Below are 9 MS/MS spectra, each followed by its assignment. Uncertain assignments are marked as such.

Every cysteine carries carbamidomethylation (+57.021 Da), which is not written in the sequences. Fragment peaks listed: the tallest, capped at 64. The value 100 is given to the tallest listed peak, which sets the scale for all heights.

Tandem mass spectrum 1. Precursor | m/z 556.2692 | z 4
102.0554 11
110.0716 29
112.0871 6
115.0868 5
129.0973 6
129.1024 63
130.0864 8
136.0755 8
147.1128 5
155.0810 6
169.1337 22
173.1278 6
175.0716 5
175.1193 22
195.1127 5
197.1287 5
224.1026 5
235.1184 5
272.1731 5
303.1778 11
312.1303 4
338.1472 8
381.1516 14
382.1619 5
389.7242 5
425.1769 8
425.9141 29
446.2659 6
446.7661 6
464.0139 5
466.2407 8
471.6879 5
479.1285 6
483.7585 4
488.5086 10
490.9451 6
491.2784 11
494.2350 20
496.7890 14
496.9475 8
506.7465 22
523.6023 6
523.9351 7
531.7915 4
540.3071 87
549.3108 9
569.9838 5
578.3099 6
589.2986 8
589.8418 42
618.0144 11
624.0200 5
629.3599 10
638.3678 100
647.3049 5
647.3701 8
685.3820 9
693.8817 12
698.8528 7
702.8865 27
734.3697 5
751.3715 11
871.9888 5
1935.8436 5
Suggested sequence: SSHS(+79.97)IKEPVSTLHRLS(+79.97)QR
Match probability: 85%
Lower-ranked matches: SS(+79.97)HSIKEPVSTLHRLS(+79.97)QR 5%; S(+79.97)SHSIKEPVSTLHRLS(+79.97)QR 5%
Assigned peaks, taking the likeliest candidate: 102.0554 = immonium E, 110.0716 = immonium H, 112.0871 = immonium R-NH3, 169.1337 = internal-PV-CO, 175.0716 = b2, 175.1193 = y1, 197.1287 = internal-PV, 303.1778 = y2, 312.1303 = b3, 381.1516 = b4-H3PO4, 382.1619 = b4-H3PO4 isotope, 389.7242 = y6-H3PO4++, 425.1769 = b7++, 446.2659 = y7-H3PO4++, 446.7661 = y7-H3PO4++ isotope, 479.1285 = b4, 494.2350 = b5-H3PO4, 496.7890 = y8-H3PO4++, 540.3071 = y9-H3PO4++, 589.2986 = y9++, 589.8418 = y10-H3PO4++, 638.3678 = y11-H3PO4++, 702.8865 = y12-H3PO4++, 751.3715 = b7-H3PO4

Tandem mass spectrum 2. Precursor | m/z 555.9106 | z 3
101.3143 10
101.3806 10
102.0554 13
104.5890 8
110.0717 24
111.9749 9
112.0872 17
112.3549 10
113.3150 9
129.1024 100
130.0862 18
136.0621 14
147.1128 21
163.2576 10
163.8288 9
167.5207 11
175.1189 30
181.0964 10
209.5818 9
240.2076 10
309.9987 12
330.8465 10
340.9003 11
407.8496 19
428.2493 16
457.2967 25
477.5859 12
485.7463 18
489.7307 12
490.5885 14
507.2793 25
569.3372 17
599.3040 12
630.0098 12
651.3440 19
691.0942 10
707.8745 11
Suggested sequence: not identified

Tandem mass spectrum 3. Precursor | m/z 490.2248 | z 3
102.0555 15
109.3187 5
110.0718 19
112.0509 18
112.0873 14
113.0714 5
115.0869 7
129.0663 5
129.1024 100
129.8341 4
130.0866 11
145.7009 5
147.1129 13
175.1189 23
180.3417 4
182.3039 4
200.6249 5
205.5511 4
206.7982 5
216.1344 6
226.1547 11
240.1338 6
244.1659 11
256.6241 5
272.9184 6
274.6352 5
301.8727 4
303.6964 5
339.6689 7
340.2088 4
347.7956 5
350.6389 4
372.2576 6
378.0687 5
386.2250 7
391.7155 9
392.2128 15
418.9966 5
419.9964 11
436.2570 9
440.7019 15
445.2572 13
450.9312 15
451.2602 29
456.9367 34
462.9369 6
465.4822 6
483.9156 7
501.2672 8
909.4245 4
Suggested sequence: unidentified

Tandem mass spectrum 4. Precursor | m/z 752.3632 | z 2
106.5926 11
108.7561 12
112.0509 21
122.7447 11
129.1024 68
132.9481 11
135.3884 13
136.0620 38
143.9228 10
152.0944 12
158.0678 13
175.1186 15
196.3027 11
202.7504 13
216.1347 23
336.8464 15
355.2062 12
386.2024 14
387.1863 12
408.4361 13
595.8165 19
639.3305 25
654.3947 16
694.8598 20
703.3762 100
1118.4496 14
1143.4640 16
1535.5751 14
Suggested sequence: unassigned

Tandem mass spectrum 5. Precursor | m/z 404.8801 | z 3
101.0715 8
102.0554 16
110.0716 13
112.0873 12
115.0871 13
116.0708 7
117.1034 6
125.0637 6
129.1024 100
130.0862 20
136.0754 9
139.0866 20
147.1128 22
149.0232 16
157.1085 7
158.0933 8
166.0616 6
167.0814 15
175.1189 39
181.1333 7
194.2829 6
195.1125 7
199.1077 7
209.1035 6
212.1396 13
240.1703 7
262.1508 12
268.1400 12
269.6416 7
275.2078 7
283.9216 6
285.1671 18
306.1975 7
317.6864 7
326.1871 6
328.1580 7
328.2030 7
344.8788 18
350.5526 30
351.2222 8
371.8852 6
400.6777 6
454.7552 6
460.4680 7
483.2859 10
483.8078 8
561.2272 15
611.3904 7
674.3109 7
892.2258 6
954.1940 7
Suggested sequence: no reliable match

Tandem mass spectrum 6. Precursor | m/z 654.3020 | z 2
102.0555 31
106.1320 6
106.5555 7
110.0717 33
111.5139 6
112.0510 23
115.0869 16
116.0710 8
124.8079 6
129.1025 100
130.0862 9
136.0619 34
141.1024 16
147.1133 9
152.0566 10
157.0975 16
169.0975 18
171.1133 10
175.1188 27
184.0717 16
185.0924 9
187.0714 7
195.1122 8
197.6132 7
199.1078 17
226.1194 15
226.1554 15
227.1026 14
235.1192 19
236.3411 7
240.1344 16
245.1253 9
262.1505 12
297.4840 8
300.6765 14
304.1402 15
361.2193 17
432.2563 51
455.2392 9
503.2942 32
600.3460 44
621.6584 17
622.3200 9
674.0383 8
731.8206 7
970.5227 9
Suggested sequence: unidentified

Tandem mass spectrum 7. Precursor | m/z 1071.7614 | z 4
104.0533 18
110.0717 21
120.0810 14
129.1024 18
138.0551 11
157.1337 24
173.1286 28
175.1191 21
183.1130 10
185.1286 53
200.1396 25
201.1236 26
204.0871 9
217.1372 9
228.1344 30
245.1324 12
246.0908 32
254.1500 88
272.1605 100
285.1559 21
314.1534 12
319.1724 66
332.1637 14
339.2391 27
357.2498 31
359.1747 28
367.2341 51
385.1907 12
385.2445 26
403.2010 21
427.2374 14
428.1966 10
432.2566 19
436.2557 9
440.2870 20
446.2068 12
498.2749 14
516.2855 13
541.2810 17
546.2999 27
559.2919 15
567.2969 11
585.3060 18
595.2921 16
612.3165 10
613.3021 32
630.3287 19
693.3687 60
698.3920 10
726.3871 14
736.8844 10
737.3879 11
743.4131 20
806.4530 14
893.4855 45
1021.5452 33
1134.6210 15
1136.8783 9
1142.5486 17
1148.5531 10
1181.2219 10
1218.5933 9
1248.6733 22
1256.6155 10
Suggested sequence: not identified

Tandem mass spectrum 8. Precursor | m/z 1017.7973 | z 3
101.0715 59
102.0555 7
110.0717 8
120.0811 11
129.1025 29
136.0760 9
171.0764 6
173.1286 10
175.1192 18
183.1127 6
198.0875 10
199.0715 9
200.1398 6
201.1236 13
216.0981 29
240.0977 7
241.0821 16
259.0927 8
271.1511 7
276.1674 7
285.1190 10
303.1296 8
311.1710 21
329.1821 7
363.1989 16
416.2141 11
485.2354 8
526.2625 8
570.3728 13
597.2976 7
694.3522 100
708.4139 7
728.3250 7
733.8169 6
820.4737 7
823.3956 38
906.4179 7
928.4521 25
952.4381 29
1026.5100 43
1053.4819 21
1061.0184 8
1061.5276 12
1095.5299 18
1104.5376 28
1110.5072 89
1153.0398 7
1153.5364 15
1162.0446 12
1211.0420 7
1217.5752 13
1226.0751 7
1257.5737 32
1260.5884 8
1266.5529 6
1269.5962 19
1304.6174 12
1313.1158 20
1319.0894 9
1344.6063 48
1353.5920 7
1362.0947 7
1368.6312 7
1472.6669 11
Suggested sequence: LSQSSQDSS(+79.97)PVRNLQSFGTEEPAYSTR
Match probability: 95%
Lower-ranked matches: n/a
Assigned peaks: 101.0715 = immonium Q, 102.0555 = immonium E, 120.0811 = immonium F, 136.0760 = immonium Y, 173.1286 = a2, 175.1192 = y1, 183.1127 = b2-H2O, 198.0875 = internal-SQ-H2O, 201.1236 = b2, 216.0981 = internal-SQ, 241.0821 = internal-EE-H2O, 259.0927 = internal-EE, 271.1511 = internal-RN, 276.1674 = y2, 285.1190 = internal-SQS-H2O, 303.1296 = internal-SQS, 311.1710 = b3-H2O, 329.1821 = b3, 363.1989 = y3, 416.2141 = b4, 485.2354 = b5-H2O, 526.2625 = y4, 597.2976 = y5, 694.3522 = y6, 708.4139 = internal-PVRNLQ, 728.3250 = b7-H2O, 733.8169 = b13++, 823.3956 = y7, 928.4521 = y16++, 952.4381 = y8, 1026.5100 = y18++, 1053.4819 = y9, 1061.0184 = y19-H3PO4++, 1061.5276 = y19-H3PO4++ isotope, 1104.5376 = y20-H3PO4++, 1110.5072 = y10, 1153.5364 = y20++, 1162.0446 = y21-H3PO4++, 1211.0420 = y21++, 1226.0751 = y22-H3PO4++, 1257.5737 = y11, 1266.5529 = y22-NH3++, 1269.5962 = y23-H3PO4++, 1313.1158 = y24-H3PO4++, 1344.6063 = y12, 1353.5920 = y24-NH3++, 1362.0947 = y24++, 1472.6669 = y13

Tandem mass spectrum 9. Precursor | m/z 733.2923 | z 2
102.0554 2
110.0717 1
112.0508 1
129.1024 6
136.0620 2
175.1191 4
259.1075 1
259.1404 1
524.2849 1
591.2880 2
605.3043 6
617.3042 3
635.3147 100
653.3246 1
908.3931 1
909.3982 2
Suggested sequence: none found

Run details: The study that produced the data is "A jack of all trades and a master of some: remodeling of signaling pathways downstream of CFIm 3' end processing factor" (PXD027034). The sample comes from Homo sapiens. Instrument: Q Exactive HF.